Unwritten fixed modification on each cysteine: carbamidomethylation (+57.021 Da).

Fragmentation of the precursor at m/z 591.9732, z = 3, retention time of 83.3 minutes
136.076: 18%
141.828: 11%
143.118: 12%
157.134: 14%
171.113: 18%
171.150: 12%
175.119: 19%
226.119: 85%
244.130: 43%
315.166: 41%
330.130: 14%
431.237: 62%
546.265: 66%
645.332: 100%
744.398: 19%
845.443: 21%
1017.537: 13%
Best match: GSVAVDDIATTVVDAANR
Probability correct: 99%
Formula: C73H124N22O29 | Precursor error: +4.1 ppm | Bonds covered: 9 of 17
Fragment annotation:
175.119: y1 +R
431.237: y4 +AAN
546.265: y5 +D
645.332: y6 +V
744.398: y7 +V
845.443: y8 +T
1017.537: y10 +AT
244.130: b3 +GSV
315.166: b4 +A
226.119: b3-H2O
143.118: internal-VA-CO
171.113: internal-VA
330.130: internal-VDD

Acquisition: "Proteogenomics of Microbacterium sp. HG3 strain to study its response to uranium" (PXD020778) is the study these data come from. The biological material was derived from Microbacterium sp. The sample: strain: HG3. The digestion used trypsin. The mass spectrometer was Q Exactive HF.